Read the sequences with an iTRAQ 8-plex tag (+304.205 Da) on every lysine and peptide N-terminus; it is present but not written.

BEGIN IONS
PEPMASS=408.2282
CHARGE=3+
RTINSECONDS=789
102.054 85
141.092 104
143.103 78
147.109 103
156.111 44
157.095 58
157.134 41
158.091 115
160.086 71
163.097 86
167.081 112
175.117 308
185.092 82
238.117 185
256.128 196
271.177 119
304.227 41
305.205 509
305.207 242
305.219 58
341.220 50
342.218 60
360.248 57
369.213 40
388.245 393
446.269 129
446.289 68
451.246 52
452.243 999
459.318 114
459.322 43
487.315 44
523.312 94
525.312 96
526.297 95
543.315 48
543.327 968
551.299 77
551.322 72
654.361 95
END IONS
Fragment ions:
y1+ +R 175.12
y4+ +SAL 446.27
y5+ +P 543.33
b1+ +M(ox) 452.24
b2+ +V 551.32
y1-NH3+ 158.09
y2-NH3+ 271.18
y3-NH3+ 342.22
y5-H2O+ 525.31
y5-NH3+ 526.30
y6-H2O+ 654.36
b2-CH4SO+ 487.32
a2+ 523.31
int. PS-CO 157.10
int. PS-H2O 167.08
int. PS 185.09
int. PSA-H2O 238.12
int. PSA 256.13
int. PSAL 369.21
immonium E 102.05
Best match: M(ox)VEPSALR, probability 99%
Modifications: oxidation on M1 | Error: -5.4 ppm | Matched intensity: 63% | Backbone bonds with an ion: 5 of 7 | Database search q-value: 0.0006 | Measured neutral mass: 1221.663 Da

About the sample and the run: The sample material stems from Thermococcus eurythermalis. The sample: strain: A501; material: cells; medium: Thermococcales rich medium; genome: CP008887-CP008888. Proteolysis: trypsin. The data come from TripleTOF 5600.